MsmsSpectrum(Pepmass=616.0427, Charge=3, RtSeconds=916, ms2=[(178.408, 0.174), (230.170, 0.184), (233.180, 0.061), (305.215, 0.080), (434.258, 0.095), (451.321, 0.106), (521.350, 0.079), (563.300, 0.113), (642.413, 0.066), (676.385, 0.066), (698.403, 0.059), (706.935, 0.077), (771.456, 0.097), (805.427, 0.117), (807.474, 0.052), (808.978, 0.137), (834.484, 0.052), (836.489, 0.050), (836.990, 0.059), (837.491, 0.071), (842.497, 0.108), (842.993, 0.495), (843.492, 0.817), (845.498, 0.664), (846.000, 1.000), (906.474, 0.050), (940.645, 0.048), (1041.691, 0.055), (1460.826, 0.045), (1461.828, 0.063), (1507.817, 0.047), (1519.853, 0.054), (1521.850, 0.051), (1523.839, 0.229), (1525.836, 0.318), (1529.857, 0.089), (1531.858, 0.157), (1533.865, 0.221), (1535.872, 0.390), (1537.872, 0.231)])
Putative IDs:
1. (tmtpro)-EELETGK(tmtpro)K(tmtpro) [highly likely]
Modifications: a TMTpro tag on the N-terminus, a TMTpro tag on K7 and a TMTpro tag on K8
Molecular formula: C63[13C]21H143N13[15N]6O25
Theoretical neutral mass: 1845.1029 Da
Mass error: +1.8 ppm
Backbone bonds with an ion: 6 of 7
Species: Homo sapiens
Peak assignments: 305.215 (cleaved tag), 434.258 (b1+), 451.321 (y1+), 521.350 (y4++), 563.300 (b2+), 642.413 (y6++), 676.385 (b3+), 698.403 (b7++), 706.935 (y7++), 805.427 (b4+), 906.474 (b5+), 940.645 (y3+), 1041.691 (y4+)

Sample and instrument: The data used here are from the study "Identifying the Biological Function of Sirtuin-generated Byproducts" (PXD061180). Organism(s): Homo sapiens. Conditions of this sample: strain: HCT116; material: cell lysate; extract: soluble fraction after 48-58 °C heat gradient; multiplexed treatments: water control, O-acetyl-ADP-ribose, ADP-ribose, nicotinamide, NAD, AMP (1 mM each). enzyme=trypsin. Instrument: Orbitrap Fusion Lumos, HCD.